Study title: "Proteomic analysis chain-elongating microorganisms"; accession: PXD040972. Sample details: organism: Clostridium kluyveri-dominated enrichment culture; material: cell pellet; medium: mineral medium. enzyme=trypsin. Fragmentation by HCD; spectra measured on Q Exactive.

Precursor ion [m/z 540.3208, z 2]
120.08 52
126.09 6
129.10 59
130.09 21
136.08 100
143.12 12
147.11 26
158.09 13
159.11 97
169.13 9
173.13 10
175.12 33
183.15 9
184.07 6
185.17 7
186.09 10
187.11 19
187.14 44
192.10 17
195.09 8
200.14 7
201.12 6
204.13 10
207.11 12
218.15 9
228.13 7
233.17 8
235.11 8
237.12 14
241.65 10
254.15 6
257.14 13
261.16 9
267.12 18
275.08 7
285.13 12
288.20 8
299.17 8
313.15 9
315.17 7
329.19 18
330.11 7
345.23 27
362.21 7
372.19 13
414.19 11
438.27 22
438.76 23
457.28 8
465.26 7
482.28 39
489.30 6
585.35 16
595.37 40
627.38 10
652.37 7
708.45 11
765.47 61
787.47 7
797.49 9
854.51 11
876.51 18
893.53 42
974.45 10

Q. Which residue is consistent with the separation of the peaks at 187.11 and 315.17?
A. Observed difference: 128.06. Matching residue: glutamine (Q). Residue mass: 128.06.

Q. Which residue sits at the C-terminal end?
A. R = arginine.

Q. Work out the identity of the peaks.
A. y(1)-NH3 158.09 | a(2) 159.11 | y(1) 175.12 | b(2) 187.11 | y(2) 288.20 | int(QGI) 299.17 | b(3) 315.17 | y(3) 345.23 | b(4) 372.19 | y(8)-NH3^2 438.76 | y(4)-NH3 465.26 | y(4) 482.28 | y(5) 595.37 | y(6) 708.45 | y(7) 765.47 | y(8)-NH3 876.51 | y(8) 893.53

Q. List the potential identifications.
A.
* SVQGIIHGLR - 99%

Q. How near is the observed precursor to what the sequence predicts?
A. The calculated m/z is 540.3196, so the error is +2.1 ppm.

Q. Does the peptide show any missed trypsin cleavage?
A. Count: 0.